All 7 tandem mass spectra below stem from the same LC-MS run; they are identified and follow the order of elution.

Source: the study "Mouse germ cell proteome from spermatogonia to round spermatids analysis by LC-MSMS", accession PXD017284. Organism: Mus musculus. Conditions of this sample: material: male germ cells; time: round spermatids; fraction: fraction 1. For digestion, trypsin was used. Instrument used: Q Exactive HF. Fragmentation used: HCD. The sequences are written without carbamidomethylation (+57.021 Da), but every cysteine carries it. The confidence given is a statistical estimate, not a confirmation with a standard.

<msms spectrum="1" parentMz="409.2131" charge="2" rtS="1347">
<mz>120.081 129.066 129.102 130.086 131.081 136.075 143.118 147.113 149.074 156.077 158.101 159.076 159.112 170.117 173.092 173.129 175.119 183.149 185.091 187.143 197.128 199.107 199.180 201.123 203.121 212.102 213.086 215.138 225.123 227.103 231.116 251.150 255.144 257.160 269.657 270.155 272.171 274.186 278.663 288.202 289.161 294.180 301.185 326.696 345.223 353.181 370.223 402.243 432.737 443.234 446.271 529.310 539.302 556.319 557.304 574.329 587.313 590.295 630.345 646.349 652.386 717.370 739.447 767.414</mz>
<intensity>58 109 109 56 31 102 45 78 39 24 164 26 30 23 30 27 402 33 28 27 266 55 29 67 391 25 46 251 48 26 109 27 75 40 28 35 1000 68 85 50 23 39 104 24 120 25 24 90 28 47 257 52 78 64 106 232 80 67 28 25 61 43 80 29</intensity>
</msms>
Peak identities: 175.119 -> y1, 272.171 -> y2, 587.313 -> y5, 231.116 -> b2, 255.144 -> y2-NH3, 203.121 -> a2
Possible identities:
  MVVTDPR (85%)

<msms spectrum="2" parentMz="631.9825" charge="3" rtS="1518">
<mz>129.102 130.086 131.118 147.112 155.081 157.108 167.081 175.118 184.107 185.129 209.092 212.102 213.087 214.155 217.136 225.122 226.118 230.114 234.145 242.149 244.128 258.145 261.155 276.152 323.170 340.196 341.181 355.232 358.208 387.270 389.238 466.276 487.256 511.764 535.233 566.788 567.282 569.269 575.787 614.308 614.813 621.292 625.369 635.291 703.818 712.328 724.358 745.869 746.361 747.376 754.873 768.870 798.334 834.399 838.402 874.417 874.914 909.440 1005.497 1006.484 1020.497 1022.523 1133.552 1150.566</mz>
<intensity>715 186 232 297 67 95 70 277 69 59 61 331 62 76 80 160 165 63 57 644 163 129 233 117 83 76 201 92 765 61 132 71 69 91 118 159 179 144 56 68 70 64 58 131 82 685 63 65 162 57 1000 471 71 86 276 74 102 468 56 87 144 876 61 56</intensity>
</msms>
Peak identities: 147.112 -> y1, 261.155 -> y2, 358.208 -> y3, 625.369 -> y6, 569.269 -> b5, 798.334 -> b7, 535.233 -> b9^2, 635.291 -> b11^2, 712.328 -> b13^2, 768.870 -> b14^2, 874.417 -> b16^2, 129.102 -> y1-H2O, 130.086 -> y1-NH3, 244.128 -> y2-NH3, 340.196 -> y3-H2O, 341.181 -> y3-NH3, 703.818 -> b13-NH3^2, 874.914 -> b16^2+i
Possible identities:
  RPAEDNDRDTVPGIPNK (99%)

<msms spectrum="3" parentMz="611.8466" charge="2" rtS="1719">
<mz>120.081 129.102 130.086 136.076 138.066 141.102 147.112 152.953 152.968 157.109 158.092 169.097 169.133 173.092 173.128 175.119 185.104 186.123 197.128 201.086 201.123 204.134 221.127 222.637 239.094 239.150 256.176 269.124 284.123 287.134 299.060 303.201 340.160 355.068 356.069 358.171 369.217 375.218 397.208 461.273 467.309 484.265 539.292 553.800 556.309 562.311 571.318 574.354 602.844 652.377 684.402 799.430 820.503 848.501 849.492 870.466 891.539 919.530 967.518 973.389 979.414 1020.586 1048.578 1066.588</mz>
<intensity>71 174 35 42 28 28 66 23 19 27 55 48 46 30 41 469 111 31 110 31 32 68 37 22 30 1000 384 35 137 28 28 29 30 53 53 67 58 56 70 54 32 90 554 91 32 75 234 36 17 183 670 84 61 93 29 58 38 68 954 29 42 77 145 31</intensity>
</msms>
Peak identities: 175.119 -> y1, 571.318 -> y5, 684.402 -> y6, 799.430 -> y7, 870.466 -> y8, 967.518 -> y9, 484.265 -> y9^2, 562.311 -> y10^2, 256.176 -> b2, 539.292 -> b5, 652.377 -> b6, 375.218 -> b7^2, 848.501 -> b8, 919.530 -> b9, 1048.578 -> b10, 157.109 -> y1-H2O, 158.092 -> y1-NH3, 287.134 -> y2-NH3, 358.171 -> y3-NH3, 553.800 -> y10-NH3^2, 239.150 -> b2-NH3, 820.503 -> a8, 891.539 -> a9, 1020.586 -> a10, 602.844 -> p-H2O^2, 141.102 -> PA-CO internal, 169.097 -> PA internal, 169.133 -> PV-CO internal, 173.092 -> AE-CO internal, 197.128 -> PV internal, 201.086 -> AE internal, 284.123 -> PAD internal, 397.208 -> PADI internal
Possible identities:
  VRPADIPVAER (99%)

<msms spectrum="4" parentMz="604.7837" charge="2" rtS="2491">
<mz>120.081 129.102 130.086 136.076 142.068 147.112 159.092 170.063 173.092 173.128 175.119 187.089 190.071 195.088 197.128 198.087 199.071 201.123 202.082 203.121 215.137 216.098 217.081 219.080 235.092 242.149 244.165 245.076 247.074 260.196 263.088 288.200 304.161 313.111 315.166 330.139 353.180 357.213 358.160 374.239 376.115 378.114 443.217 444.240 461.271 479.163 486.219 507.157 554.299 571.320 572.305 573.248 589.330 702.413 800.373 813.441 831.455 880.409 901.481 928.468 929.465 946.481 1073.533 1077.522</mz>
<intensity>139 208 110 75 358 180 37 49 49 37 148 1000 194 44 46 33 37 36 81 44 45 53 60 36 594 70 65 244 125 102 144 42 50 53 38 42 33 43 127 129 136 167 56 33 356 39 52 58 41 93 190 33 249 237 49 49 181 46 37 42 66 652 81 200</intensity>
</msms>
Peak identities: 147.112 -> y1, 260.196 -> y2, 374.239 -> y3, 461.271 -> y4, 589.330 -> y5, 702.413 -> y6, 831.455 -> y7, 946.481 -> y8, 1077.522 -> y9, 263.088 -> b2, 378.114 -> b3, 507.157 -> b4, 129.102 -> y1-H2O, 130.086 -> y1-NH3, 357.213 -> y3-NH3, 444.240 -> y4-NH3, 571.320 -> y5-H2O, 572.305 -> y5-NH3, 813.441 -> y7-H2O, 928.468 -> y8-H2O, 245.076 -> b2-H2O, 235.092 -> a2, 479.163 -> a4, 198.087 -> QS-H2O internal, 202.082 -> SN internal, 216.098 -> QS internal, 219.080 -> MD-CO internal, 242.149 -> IQ internal, 247.074 -> MD internal, 315.166 -> SNL internal, 330.139 -> QSN internal, 358.160 -> DEI internal, 376.115 -> MDE internal, 486.219 -> DEIQ internal
Possible identities:
  MMDEIQSNLK (99%)

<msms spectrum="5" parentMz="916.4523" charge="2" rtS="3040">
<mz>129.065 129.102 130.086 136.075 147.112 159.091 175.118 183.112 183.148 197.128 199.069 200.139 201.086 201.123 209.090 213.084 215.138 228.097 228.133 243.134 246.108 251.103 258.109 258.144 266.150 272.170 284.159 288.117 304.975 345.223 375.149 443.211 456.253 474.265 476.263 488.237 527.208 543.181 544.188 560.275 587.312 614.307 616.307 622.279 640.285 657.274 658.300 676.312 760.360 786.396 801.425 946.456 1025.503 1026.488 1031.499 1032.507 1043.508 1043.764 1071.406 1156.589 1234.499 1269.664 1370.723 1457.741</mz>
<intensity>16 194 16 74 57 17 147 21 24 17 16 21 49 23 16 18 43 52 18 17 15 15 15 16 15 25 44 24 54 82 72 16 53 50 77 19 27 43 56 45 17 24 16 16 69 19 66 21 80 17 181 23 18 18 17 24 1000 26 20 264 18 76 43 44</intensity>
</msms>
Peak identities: 175.118 -> y1, 560.275 -> y4, 760.360 -> y6, 946.456 -> y8, 1043.508 -> y9, 1156.589 -> y10, 1269.664 -> y11, 1370.723 -> y12, 1457.741 -> y13, 246.108 -> b3, 375.149 -> b4, 676.312 -> b7, 1025.503 -> y9-H2O, 1026.488 -> y9-NH3, 228.097 -> b3-H2O, 658.300 -> b7-H2O, 197.128 -> TL-H2O internal, 201.086 -> AE internal, 215.138 -> TL internal, 258.109 -> EQ internal, 258.144 -> SVA internal, 266.150 -> PSV-H2O internal, 284.159 -> PSV internal, 288.117 -> SAE internal
Possible identities:
  SSAESTLLPSVAEQQER (99%)

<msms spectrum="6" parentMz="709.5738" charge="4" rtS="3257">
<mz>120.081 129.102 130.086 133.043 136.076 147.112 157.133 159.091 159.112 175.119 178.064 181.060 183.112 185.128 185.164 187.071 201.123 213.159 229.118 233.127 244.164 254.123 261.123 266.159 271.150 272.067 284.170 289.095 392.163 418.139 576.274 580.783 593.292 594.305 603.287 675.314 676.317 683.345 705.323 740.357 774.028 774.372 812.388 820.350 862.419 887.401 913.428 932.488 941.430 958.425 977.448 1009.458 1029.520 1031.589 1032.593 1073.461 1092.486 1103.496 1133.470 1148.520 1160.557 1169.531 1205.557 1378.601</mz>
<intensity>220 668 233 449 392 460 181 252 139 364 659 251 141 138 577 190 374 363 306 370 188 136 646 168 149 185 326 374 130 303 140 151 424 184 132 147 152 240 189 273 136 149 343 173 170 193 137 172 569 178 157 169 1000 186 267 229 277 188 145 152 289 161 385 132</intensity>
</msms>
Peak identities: 147.112 -> y1, 284.170 -> y2, 576.274 -> y4, 705.323 -> y5, 820.350 -> y6, 1148.520 -> y9, 1103.496 -> y17^2, 289.095 -> b2, 418.139 -> b3, 129.102 -> y1-H2O, 130.086 -> y1-NH3, 266.159 -> y2-H2O, 272.067 -> b2-NH3, 133.043 -> a1, 136.076 -> imm(Y), 159.091 -> imm(W)
Possible identities:
  CQEVINWLDRNQMAEKDEYEHK (90%)

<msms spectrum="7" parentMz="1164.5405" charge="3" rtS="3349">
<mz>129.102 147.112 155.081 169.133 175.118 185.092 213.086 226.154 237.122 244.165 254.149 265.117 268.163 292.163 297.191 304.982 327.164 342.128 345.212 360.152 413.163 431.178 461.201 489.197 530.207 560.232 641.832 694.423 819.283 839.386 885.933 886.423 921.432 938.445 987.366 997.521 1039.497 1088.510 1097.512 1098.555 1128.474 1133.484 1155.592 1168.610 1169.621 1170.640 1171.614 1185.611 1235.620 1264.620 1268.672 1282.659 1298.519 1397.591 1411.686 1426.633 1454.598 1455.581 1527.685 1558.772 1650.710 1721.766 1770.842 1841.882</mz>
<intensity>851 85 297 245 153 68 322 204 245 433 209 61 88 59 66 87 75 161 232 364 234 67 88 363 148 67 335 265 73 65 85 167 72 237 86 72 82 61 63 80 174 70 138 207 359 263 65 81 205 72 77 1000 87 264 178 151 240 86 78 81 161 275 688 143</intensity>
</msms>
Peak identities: 147.112 -> y1, 244.165 -> y2, 345.212 -> y3, 694.423 -> y6, 997.521 -> y9, 1185.611 -> y11, 1282.659 -> y12, 641.832 -> y12^2, 1411.686 -> y13, 1558.772 -> y14, 1770.842 -> y16, 885.933 -> y16^2, 1841.882 -> y17, 265.117 -> b2, 1298.519 -> b11, 1397.591 -> b12, 1454.598 -> b13, 1650.710 -> b15, 1721.766 -> b16, 129.102 -> y1-H2O, 226.154 -> y2-H2O, 1039.497 -> y20-NH3^2, 237.122 -> a2, 155.081 -> GP internal, 185.092 -> PS internal, 213.086 -> PD internal, 254.149 -> VGP internal, 268.163 -> PVA internal, 292.163 -> YK internal, 360.152 -> PDF internal, 461.201 -> FEPS internal, 489.197 -> PDFE internal, 530.207 -> PSTED internal
Possible identities:
  TYKPSTEDCESVGPVAPDFEPSTSTDHLVTPK (90%)